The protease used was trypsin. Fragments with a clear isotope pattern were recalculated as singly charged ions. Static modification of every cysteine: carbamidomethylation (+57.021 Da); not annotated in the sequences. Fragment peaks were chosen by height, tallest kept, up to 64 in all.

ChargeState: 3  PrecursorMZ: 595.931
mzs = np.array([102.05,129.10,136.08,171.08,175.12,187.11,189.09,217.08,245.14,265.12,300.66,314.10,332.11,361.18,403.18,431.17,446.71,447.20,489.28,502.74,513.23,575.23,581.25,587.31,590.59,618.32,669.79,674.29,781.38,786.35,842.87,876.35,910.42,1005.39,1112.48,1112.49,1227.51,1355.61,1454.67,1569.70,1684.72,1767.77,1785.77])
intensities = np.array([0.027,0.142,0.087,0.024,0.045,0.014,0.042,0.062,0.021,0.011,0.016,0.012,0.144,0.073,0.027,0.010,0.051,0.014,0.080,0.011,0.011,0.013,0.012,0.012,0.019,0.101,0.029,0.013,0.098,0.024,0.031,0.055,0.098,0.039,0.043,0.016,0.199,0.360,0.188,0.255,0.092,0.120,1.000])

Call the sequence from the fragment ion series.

At charge 3+, a precursor m/z of 595.931 gives a neutral mass of 1784.771 Da.

y series | from C-terminus | start H2O + H+ (19.018):
y1 175.12: +156.10 = R
y 361.18: +186.06 = tentatively W, or A + D, or E + G, order unknown
y 489.28: +128.10 = K
y 618.32: +129.04 = E
y 781.38: +163.06 = Y
y 910.42: +129.04 = E
y 1112.49: +202.07 = tentatively A + M, or D + S, order unknown
y 1227.51: +115.02 = D
y 1355.61: +128.10 = K
y 1454.67: +99.06 = V
y 1569.70: +115.03 = D
y 1684.72: +115.02 = D
MH+ minus the last y ion: 101.06 = T

In the b series, reading runs from the N-terminus and begins at a proton (1.007):
b2 217.08: +216.07 = tentatively D + T, or E + S, order unknown
b3 332.11: +115.03 = D
b4 431.17: +99.06 = V
b6 674.29: +243.12 = tentatively D + K, or G + W, or R + S, order unknown
b8 876.35: +202.06 = tentatively A + M, or D + S, order unknown
b9 1005.39: +129.04 = E

The steps fix TDDVKD<gap 202.06>EYEK<gap 186.06>R, where a mass stands for residues that they leave open.

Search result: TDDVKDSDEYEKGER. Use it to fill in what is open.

Gap 202.06 -> SD (202.059)
Gap 186.06 -> GE (186.064)
Whole peptide: calculated 1784.770 Da, measured 1784.771.

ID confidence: 99%
Peak annotations: Imm-E (102.05), Imm-Y (136.08), y1 (175.12), a2 (189.09), b2 (217.08), y4 2+ (245.14), y5-H2O 2+ (300.66), b3-H2O (314.10), b3 (332.11), y3 (361.18), a4 (403.18), b4 (431.17), y7-H2O 2+ (446.71), y7-NH3 2+ (447.20), y4 (489.28), y8 2+ (513.23), y5 (618.32), y11-NH3 2+ (669.79), b6 (674.29), y6 (781.38), y14 2+ (842.87), b8 (876.35), y7 (910.42), b9 (1005.39), y9 (1112.49), y10 (1227.51), y11 (1355.61), y12 (1454.67), y13 (1569.70), y14 (1684.72), precursor (1785.77)